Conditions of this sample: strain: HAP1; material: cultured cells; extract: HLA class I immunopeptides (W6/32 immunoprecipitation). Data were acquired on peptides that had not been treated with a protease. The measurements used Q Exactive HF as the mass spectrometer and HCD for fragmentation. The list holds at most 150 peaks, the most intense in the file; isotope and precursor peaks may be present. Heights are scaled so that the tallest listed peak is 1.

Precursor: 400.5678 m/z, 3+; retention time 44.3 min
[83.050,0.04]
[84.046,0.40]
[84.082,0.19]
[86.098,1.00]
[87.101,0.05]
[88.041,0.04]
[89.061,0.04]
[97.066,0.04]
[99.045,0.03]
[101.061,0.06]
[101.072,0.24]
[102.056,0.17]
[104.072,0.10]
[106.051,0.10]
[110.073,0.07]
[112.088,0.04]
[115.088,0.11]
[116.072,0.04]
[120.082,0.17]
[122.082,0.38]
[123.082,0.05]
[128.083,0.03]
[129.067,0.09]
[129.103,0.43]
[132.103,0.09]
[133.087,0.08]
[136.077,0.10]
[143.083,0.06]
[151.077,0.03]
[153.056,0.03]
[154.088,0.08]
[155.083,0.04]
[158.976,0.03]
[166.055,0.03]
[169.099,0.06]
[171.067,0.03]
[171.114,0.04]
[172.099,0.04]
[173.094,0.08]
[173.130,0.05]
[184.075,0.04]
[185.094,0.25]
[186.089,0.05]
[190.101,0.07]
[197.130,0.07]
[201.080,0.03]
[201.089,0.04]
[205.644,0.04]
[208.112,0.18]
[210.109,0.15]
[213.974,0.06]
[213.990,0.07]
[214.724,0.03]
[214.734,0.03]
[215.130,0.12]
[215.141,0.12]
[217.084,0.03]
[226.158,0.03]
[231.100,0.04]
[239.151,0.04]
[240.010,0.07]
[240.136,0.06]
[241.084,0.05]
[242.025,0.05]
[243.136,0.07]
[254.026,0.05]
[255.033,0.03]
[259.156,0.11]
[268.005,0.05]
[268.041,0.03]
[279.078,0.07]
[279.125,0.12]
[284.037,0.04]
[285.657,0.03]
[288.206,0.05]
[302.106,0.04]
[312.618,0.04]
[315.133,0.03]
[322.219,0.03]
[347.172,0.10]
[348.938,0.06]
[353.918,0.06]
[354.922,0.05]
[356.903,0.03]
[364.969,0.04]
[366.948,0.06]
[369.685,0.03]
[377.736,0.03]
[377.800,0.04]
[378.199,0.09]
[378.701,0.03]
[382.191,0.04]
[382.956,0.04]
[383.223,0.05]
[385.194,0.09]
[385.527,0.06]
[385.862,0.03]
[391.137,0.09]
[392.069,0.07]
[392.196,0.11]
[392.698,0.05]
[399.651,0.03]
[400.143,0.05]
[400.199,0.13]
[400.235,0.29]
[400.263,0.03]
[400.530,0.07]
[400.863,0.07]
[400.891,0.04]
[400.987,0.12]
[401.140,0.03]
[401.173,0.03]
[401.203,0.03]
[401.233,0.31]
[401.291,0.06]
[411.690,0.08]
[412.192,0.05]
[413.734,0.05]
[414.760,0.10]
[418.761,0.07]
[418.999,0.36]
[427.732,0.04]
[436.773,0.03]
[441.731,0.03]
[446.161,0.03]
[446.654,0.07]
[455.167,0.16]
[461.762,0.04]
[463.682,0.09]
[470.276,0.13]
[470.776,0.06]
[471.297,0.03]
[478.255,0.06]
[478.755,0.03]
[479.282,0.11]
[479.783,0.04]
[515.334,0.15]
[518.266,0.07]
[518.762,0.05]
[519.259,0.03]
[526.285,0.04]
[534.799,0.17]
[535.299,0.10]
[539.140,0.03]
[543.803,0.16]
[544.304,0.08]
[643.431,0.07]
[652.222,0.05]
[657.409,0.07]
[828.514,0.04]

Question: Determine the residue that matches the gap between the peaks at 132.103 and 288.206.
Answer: That is a gap of 156.103, so it matches arginine (R) (residue mass 156.101).

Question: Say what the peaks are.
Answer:
m/z 84.046: Imm-E-H2O
m/z 84.082: Imm-K-NH3
m/z 86.098: Imm-L/I
m/z 87.101: Imm-L/I 13C
m/z 101.072: Imm-Q
m/z 102.056: Imm-E
m/z 112.088: Imm-R-NH3
m/z 132.103: y1
m/z 215.141: a2
m/z 243.136: b2
m/z 288.206: y2
m/z 315.133: int. EGQ
m/z 322.219: y5(2+)
m/z 377.736: y6-NH3(2+)
m/z 414.760: y7(2+)
m/z 470.276: y8-H2O(2+)
m/z 470.776: y8-H2O(2+) 13C
m/z 479.282: y8(2+)
m/z 479.783: y8(2+) 13C
m/z 515.334: y4
m/z 526.285: b9-NH3(2+)
m/z 534.799: b9(2+)
m/z 535.299: b9(2+) 13C
m/z 543.803: y9(2+)
m/z 544.304: y9(2+) 13C
m/z 643.431: y5
m/z 828.514: y7

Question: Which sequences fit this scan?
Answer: LEEGQKNIRL
Posterior probability: 99%
Alternatives: nothing close